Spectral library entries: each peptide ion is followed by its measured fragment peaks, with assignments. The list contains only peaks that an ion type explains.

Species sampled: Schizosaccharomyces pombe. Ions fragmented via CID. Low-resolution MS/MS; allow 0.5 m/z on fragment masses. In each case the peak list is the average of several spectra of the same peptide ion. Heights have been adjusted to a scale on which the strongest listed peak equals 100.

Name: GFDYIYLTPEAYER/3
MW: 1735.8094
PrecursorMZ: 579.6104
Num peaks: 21
177.0 7 a2
205.1 10 b2
320.2 8 b3
382.7 92 y6(2+)
433.2 77 y7(2+)
483.3 14 b4
487.2 27 b8(2+)
596.1 92 b5
597.2 19 b5 13C
627.6 19 y10(2+)
667.3 5 y5
700.6 29 y11-H2O(2+) or y11-NH3(2+)
758.0 100 y12-H2O(2+)
764.3 92 y6
765.2 26 y6 13C
767.0 12 y12(2+)
865.3 37 y7
866.4 14 y7 13C
872.4 41 b7
873.4 15 b7 13C
973.4 31 b8
Estimated probability: 99%

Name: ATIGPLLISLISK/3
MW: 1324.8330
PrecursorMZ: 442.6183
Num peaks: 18
329.3 7 y3-H2O
330.9 35 y6(2+)
333.9 12 b7(2+)
347.3 26 y3
387.3 25 y7(2+)
390.5 17 b8(2+)
460.4 17 y4
490.5 12 b10(2+)
492.5 11 y9(2+)
521.0 26 y10(2+)
547.3 100 y5
553.3 36 b6
577.6 70 y11(2+)
590.5 9 b12(2+)
660.5 79 y6
661.4 15 y6 13C
666.4 73 b7
667.4 20 b7 13C
Estimated probability: 99%

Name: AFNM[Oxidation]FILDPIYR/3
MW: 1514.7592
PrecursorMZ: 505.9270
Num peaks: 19
274.7 86 y4(2+)
332.2 42 y5(2+)
361.8 7 b6-H2O(2+)
370.6 8 b6(2+)
388.7 16 y6(2+)
418.1 6 b7-H2O(2+)
427.3 48 b7(2+)
445.5 11 y7(2+)
451.2 19 y3
548.3 100 y4
589.9 7 b10(2+)
627.3 16 b5
663.3 61 y5
723.2 8 y11(2+) or b6-NH3
740.3 96 b6
741.3 19 b6 13C
776.3 19 y6
853.3 18 b7
968.5 30 b8
Estimated probability: 99%

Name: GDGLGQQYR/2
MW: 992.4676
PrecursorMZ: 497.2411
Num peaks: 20
175.0 7 y1
230.0 4 b3
315.2 12 a4
325.1 10 b4-H2O
338.1 15 y2
343.1 8 b4
382.1 4 b5-H2O
383.0 11 y6(2+)
400.2 4 b5
411.2 15 y7(2+)
466.2 23 y3
467.2 7 y3 13C
594.3 23 y4
595.2 5 y4 13C
634.3 6 y5-NH3
638.2 6 b7-H2O
651.3 100 y5
652.3 28 y5 13C
764.4 4 y6
801.4 4 b8-H2O
Estimated probability: 99%

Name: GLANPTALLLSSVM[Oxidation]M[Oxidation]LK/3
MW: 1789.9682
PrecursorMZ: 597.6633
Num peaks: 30
356.2 13 b4
407.2 10 y3
426.4 8 b9(2+)
470.9 11 y8(2+)
482.8 20 b10(2+)
526.5 13 b11(2+)
554.3 50 y4 or b6
561.0 15 b12-H2O(2+)
569.8 7 b12(2+)
610.5 16 b13-H2O(2+) or y11-H2O(2+)
625.2 7 b7
653.4 37 y5
654.4 8 y5 13C
718.6 61 y13(2+)
738.4 16 b8
739.5 7 b8 13C
740.4 35 y6
741.5 9 y6 13C
766.5 24 b15(2+) or y14-H2O(2+)
775.4 27 y14(2+)
809.4 10 y7-H2O
811.1 100 y15(2+)
823.1 16 b16(2+)
827.4 50 y7
828.4 14 y7 13C
834.5 7 b9-NH3
851.4 36 b9
852.6 12 b9 13C
940.5 9 y8
964.5 13 b10
Estimated probability: 99%